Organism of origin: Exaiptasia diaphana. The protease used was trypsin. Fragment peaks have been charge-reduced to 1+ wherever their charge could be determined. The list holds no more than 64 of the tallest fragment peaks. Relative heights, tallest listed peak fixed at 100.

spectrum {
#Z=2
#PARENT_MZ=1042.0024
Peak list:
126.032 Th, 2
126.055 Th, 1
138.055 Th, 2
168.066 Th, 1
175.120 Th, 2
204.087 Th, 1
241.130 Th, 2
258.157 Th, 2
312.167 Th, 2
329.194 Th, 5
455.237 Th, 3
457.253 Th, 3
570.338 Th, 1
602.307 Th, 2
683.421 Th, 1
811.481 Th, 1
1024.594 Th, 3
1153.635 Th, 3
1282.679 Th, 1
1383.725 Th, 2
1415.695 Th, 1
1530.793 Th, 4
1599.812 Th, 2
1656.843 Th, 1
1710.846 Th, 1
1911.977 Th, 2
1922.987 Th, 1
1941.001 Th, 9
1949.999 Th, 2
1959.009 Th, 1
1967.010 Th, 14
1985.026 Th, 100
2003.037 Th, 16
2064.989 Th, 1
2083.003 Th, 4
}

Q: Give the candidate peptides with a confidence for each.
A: TRQS[+79.9663]FTEENVQLIQPGR (secure)

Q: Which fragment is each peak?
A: {"y1+ +R": 175.120, "y3+ +PG": 329.194, "y4+ +Q": 457.253, "y5+ +I": 570.338, "y6+ +L": 683.421, "y7+ +Q": 811.481, "y9+ +NV": 1024.594, "y10+ +E": 1153.635, "y11+ +E": 1282.679, "y12+ +T": 1383.725, "y13+ +F": 1530.793, "b2+ +TR": 258.157, "y3-NH3+": 312.167, "y14-H3PO4+": 1599.812, "b2-NH3+": 241.130, "b4-H3PO4+": 455.237, "b5-H3PO4+": 602.307, "b12-H3PO4+": 1415.695, "b14-H3PO4+": 1656.843, "precursor+": 2083.003}

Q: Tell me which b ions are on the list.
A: b2.

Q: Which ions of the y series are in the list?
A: y1, y3, y4, y5, y6, y7, y9, y10, y11, y12 and y13.